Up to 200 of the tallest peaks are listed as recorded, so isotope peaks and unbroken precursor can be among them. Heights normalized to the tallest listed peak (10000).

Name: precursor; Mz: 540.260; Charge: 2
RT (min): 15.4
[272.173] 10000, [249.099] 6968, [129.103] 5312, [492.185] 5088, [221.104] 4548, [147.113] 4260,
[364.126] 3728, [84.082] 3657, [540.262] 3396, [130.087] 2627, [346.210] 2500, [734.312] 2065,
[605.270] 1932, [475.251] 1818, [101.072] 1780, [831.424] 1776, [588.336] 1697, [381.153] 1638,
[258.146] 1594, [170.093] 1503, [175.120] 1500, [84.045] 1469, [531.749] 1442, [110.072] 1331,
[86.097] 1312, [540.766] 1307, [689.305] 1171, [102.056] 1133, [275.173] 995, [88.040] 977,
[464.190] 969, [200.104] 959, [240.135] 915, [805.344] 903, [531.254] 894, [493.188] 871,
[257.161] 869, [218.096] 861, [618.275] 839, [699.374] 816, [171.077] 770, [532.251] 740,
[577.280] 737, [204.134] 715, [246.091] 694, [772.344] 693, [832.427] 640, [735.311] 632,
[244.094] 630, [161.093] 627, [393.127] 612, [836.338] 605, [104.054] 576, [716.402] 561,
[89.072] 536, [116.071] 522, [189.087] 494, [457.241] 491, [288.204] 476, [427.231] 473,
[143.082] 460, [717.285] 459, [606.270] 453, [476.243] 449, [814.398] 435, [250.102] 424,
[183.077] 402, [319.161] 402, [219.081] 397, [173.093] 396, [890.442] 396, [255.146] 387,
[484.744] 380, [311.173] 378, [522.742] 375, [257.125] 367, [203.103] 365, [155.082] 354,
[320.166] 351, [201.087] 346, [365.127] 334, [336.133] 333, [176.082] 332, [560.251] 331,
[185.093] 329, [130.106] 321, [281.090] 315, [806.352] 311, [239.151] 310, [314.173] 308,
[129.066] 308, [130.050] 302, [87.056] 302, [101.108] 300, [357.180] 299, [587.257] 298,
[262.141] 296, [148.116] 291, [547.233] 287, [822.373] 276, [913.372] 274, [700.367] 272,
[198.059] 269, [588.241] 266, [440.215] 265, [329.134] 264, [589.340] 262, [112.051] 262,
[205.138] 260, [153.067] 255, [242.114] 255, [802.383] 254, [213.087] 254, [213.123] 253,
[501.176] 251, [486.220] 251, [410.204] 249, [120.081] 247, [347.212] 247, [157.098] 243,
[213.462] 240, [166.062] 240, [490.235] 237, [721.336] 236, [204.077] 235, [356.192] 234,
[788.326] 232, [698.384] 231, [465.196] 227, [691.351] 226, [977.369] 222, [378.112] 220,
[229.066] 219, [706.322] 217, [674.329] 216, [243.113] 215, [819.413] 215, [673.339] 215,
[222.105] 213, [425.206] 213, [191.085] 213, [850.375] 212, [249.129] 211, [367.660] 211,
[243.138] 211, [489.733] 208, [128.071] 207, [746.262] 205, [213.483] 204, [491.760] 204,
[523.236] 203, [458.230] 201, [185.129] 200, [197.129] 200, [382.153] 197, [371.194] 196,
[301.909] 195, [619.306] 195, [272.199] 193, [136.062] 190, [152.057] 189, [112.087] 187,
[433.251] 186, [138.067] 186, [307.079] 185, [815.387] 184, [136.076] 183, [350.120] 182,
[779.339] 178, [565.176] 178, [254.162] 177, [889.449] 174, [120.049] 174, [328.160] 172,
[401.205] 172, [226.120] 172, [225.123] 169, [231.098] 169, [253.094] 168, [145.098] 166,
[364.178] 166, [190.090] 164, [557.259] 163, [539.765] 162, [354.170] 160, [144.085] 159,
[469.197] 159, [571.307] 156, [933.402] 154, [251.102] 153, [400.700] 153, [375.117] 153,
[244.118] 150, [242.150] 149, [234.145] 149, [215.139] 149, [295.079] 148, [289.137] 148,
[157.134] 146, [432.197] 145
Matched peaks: 147.11 = y1 +K, 275.17 = y2 +Q, 346.21 = y3 +A, 475.25 = y4 +E, 588.34 = y5 +L, 716.40 = y6 +Q, 831.42 = y7 +D, 484.74 = y8²⁺ +H, 249.10 = b2 +(pyro)-QH, 364.13 = b3 +D, 492.19 = b4 +Q, 605.27 = b5 +L, 734.31 = b6 +E, 367.66 = b6²⁺, 805.34 = b7 +A, 933.40 = b8 +Q, 129.10 = y1-H2O, 130.09 = y1-NH3, 257.16 = y2-H2O, 258.15 = y2-NH3, 457.24 = y4-H2O, 458.23 = y4-NH3, 571.31 = y5-NH3, 698.38 = y6-H2O, 699.37 = y6-NH3, 814.40 = y7-NH3, 587.26 = b5-H2O, 588.24 = b5-NH3, 717.29 = b6-NH3, 788.33 = b7-NH3, 84.05 = a1, 221.10 = a2, 336.13 = a3, 464.19 = a4, 706.32 = a6, 531.25 = parent-H2O²⁺, 531.75 = parent-NH3²⁺, 540.26 = parent²⁺, 173.09 = int(EA-CO), 183.08 = int(EA-H2O), 200.10 = int(AQ), 201.09 = int(EA), 242.15 = int(QL), 244.09 = int(DQ), 253.09 = int(HD), 314.17 = int(LEA), 357.18 = int(DQL), 371.19 = int(QLE), 381.15 = int(HDQ), 486.22 = int(DQLE), 84.08 = immonium K-NH3, 86.10 = immonium L/I, 88.04 = immonium D, 101.07 = immonium Q, 101.11 = immonium K, 102.06 = immonium E, 110.07 = immonium H, 130.11 = y1-H2O iso1, 148.12 = y1 iso1, 222.11 = a2 iso1, 250.10 = b2 iso1, 347.21 = y3 iso1, 365.13 = b3 iso1, 382.15 = int(HDQ) iso1, 465.20 = a4 iso1, 493.19 = b4 iso1, 532.25 = parent-NH3²⁺ iso1, 540.77 = parent²⁺ iso1, 589.34 = y5 iso1, 606.27 = b5 iso1, 735.31 = b6 iso1, 806.35 = b7 iso1, 832.43 = y7 iso1
Candidates, best first:
1) (pyro)-QHDQLEAQK [very high]
Elemental formula: C45H70N14O17
Theoretical neutral mass: 1078.5043 Da
Intensity explained: 63%
Source protein: Nucleobindin-2 (NUCB2, P80303)
Species: Homo sapiens
Probable second peptide in the scan: NMM(ox)AAC(cam)DPR [z=2] - 175.12 = y1, 246.09 = b2, 272.17 = y2, 393.13 = b3, 547.23 = y4, 689.31 = y6, 836.34 = y7

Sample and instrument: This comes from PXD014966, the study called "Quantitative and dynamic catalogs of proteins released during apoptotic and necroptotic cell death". Sample from Homo sapiens. The digest was prepared with trypsin. Fragmentation was carried out by HCD.